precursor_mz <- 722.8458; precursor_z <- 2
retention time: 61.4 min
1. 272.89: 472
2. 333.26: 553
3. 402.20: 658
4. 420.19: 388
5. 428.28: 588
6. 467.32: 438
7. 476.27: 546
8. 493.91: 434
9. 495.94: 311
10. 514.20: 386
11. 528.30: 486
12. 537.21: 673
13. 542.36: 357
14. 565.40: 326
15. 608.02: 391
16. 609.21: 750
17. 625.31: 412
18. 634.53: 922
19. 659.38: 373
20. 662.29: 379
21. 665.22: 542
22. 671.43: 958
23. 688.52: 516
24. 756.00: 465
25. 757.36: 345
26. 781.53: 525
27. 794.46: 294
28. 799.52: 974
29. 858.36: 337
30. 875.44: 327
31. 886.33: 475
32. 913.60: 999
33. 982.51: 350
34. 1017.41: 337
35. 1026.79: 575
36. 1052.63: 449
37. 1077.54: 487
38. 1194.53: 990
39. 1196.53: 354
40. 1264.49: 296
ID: EC(cam)ELNQENPAIK (prob. 0.99)
Formula: C59H97N17O23S
Precursor error: +7.4 ppm
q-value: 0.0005
Order not shown by the fragments: E1-E3, P9-K12
Labelled peaks:
mz,ion
428.28,y4
514.20,b4-H2O or y9(2+)
542.36,y5
671.43,y6
799.52,y7
913.60,y8
1017.41,b8
1026.79,y9

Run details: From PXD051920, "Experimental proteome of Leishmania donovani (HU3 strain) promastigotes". This one is from Leishmania donovani. Deep proteome profiling of Leishmania donovani HU3 promastigotes used for proteogenomic re-annotation of the genome, including new protein-coding genes, N-terminal extensions and post-translational modifications. A single cultured sample was digested by different procedures (S-Trap or in-gel, trypsin or chymotrypsin) and analysed by LC-MS/MS; there are no experimental groups. The sample: strain: HU3; material: promastigote cells; time: mid-logarithmic growth phase; medium: RPMI with 10% fetal bovine serum and hemin. Peptides were generated by digestion with trypsin. The experiment used LTQ Orbitrap Velos as its mass spectrometer. MS2 resolution: low (0.5 m/z tolerance).